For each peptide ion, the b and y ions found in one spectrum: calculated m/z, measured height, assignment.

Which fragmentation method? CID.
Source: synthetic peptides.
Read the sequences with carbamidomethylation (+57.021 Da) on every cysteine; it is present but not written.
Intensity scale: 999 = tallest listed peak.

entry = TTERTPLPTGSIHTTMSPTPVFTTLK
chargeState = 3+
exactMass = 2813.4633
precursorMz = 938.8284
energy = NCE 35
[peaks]
- 332.145	6 = b3
- 361.245	32 = y3
- 400.219	5 = b7^2+
- 403.245	3 = y7^2+
- 462.292	72 = y4
- 488.246	37 = b4
- 499.269	11 = b9^2+
- 502.295	18 = y9^2+
- 571.296	49 = b11^2+
- 589.294	66 = b5
- 609.361	108 = y5
- 611.331	15 = y11^2+
- 627.838	39 = b12^2+
- 686.347	13 = b6
- 696.367	548 = b13^2+
- 708.429	20 = y6
- 712.379	17 = y13^2+
- 746.891	589 = b14^2+
- 780.908	409 = y14^2+
- 797.415	377 = b15^2+
- 799.431	381 = b7
- 805.482	158 = y7
- 837.450	65 = y15^2+
- 862.935	694 = b16^2+
- 896.484	64 = b8
- 906.451	999 = b17^2+
- 906.529	999 = y8
- 909.477	68 = y17^2+
- 954.978	34 = b18^2+
- 997.531	134 = b9
- 1003.582	985 = y9
- 1005.502	390 = b19^2+
- 1008.527	242 = y19^2+
- 1054.553	35 = b10
- 1090.614	892 = y10
- 1103.562	302 = b21^2+
- 1113.596	166 = y21^2+
- 1141.585	134 = b11
- 1164.119	100 = y22^2+
- 1177.096	60 = b22^2+
- 1221.655	482 = y11
- 1227.620	156 = b23^2+
- 1242.170	36 = y23^2+
- 1254.669	718 = b12
- 1278.144	54 = b24^2+
- 1306.691	21 = y24^2+
- 1322.702	518 = y12
- 1334.686	150 = b25^2+
- 1391.728	59 = b13
- 1423.750	483 = y13
- 1492.775	5 = b14
- 1560.809	79 = y14
- 1593.823	8 = b15
- 1673.893	7 = y15
- 1724.864	11 = b16
- 1811.896	6 = b17
- 1918.994	5 = y18

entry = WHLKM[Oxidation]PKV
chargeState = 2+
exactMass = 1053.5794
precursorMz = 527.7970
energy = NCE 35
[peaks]
- 246.181	55 = y2
- 283.166	23 = b4^2+
- 324.146	999 = b2
- 343.234	163 = y3
- 366.228	19 = y6^2+
- 405.210	44 = b6^2+
- 434.757	543 = y7^2+
- 437.230	559 = b3
- 469.257	765 = b7^2+
- 490.269	120 = y4
- 565.325	42 = b4
- 618.364	297 = y5
- 712.360	62 = b5
- 731.448	908 = y6
- 809.413	31 = b6
- 868.507	40 = y7
- 937.508	1 = b7

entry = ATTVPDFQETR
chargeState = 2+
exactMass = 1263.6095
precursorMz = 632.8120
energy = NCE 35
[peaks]
- 274.140	14 = b3
- 276.167	10 = y2
- 340.672	1 = y5^2+
- 373.208	152 = b4
- 398.185	1 = y6^2+
- 405.209	7 = y3
- 446.712	98 = y7^2+
- 470.261	5 = b5
- 496.246	28 = y8^2+
- 533.268	9 = y4
- 546.770	46 = y9^2+
- 585.288	3 = b6
- 597.293	6 = y10^2+
- 680.336	8 = y5
- 732.356	4 = b7
- 795.363	10 = y6
- 860.415	3 = b8
- 892.416	999 = y7
- 989.457	6 = b9
- 991.484	23 = y8
- 1090.505	9 = b10
- 1092.532	20 = y9
- 1193.580	1 = y10